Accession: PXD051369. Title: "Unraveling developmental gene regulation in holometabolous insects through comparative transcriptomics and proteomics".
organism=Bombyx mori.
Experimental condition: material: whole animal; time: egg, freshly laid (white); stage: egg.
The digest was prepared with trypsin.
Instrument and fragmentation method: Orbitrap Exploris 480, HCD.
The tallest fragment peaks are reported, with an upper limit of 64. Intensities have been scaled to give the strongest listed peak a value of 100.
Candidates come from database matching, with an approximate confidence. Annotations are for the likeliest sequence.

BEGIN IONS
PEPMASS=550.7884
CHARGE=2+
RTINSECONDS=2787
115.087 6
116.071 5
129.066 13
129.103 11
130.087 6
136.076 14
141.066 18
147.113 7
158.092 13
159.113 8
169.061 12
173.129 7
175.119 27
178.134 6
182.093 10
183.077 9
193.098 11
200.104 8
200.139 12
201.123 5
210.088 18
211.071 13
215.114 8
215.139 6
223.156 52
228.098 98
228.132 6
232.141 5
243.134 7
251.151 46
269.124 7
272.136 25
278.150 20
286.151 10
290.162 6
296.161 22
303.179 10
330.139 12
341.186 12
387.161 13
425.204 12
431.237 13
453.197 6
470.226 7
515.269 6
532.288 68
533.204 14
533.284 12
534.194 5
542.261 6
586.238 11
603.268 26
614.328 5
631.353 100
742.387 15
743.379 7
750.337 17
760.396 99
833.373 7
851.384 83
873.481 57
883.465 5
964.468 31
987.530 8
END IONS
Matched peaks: y1 (175.119) | y2 (303.179) | y3 (431.237) | y4 (532.288) | y5 (631.353) | y6 (760.396) | y7 (873.481) | y8 (987.530) | b2 (228.098) | b3 (341.186) | b4 (470.226) | y1-NH3 (158.092) | y2-NH3 (286.151) | y5-NH3 (614.328) | y6-H2O (742.387) | b2-H2O (210.088) | b2-NH3 (211.071) | b4-NH3 (453.197) | a2 (200.104) | internal VT-CO (173.129) | internal VT (201.123) | internal LE-CO (215.139) | internal LE (243.134)
Top hit: (ac)-ANLEVTQQR
ID confidence: likely
Precursor neutral mass: 1099.562 Da